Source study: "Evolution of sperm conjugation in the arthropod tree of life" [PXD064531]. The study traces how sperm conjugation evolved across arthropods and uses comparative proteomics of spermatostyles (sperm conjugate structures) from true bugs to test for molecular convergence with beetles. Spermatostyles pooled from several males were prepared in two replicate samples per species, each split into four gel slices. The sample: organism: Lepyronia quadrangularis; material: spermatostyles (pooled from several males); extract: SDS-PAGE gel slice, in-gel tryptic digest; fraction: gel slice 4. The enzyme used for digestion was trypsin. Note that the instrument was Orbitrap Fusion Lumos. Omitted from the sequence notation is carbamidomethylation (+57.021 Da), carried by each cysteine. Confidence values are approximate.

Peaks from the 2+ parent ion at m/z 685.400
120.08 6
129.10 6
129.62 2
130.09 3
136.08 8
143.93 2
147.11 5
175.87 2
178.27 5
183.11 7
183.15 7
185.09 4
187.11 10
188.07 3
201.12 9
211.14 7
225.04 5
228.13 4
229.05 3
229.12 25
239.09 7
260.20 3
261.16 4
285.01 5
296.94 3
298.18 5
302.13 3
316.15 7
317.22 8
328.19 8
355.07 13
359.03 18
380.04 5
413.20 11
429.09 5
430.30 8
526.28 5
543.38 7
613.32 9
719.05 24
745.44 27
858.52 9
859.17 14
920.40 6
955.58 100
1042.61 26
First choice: unassigned
Observed mass: 1368.785 Da